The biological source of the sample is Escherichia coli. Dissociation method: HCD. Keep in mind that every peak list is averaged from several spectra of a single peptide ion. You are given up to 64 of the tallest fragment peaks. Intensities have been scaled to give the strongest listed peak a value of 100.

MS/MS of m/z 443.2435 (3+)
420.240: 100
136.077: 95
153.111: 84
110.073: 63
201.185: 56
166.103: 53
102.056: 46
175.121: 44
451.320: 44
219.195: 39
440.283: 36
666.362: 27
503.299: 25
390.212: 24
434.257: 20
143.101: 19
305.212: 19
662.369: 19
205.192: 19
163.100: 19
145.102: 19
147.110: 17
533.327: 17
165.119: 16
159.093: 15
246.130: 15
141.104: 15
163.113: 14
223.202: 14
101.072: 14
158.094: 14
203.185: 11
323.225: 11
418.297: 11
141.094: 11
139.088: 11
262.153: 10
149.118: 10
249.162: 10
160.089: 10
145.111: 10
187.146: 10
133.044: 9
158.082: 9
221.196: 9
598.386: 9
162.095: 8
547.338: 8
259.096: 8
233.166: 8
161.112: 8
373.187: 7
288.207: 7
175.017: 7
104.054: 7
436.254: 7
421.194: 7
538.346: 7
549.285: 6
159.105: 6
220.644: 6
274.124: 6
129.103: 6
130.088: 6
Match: (+304.21)-DIEYLQSR
How sure: 99%
Modifications: an iTRAQ 8-plex tag on the N-terminus | Chemical formula: C51[13C]7H94N15[15N]O19 | Calculated monoisotopic mass: 1326.7086 Da | Source protein: UDP-3-O-acyl-N-acetylglucosamine deacetylase (lpxC, P0A725) | Residues: 197-204 | Organism: Escherichia coli
Identified fragments:
175.121: y1+ +R
262.153: y2+ +S
390.212: y3+ +Q
503.299: y4+ +L
666.362: y5+ +Y
420.240: b1+ +(+304.21)-D
533.327: b2+ +I
662.369: b3+ +E
158.094: y1-NH3+
373.187: y3-NH3+
101.072: immonium Q
102.056: immonium E
136.077: immonium Y
305.212: intact tag